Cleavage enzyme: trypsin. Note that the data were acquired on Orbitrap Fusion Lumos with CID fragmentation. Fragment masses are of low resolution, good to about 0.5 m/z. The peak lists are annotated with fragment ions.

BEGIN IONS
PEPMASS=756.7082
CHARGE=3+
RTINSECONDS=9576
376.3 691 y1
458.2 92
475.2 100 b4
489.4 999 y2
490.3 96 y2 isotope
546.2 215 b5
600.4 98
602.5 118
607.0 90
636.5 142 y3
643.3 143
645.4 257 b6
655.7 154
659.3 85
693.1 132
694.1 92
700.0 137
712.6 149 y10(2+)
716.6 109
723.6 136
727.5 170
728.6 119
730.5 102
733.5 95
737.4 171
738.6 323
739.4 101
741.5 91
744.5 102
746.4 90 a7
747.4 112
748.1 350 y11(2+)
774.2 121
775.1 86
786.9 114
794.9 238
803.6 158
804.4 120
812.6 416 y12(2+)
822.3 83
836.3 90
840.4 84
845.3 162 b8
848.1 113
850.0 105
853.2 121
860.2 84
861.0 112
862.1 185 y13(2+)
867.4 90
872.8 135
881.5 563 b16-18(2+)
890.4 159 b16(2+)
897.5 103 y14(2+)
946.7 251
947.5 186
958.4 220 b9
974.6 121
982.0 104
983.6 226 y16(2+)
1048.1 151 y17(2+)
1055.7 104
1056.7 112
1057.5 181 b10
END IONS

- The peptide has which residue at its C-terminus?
  Lysine (K).

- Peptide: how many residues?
  18 residues long.

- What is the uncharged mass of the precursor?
  2267.103 Da, which is the difference m/z − 1.00728 multiplied by 3.

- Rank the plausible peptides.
  [Acetyl]-MEGDAVEAIVEESETFIK[TMT6plex]
ID confidence: 99%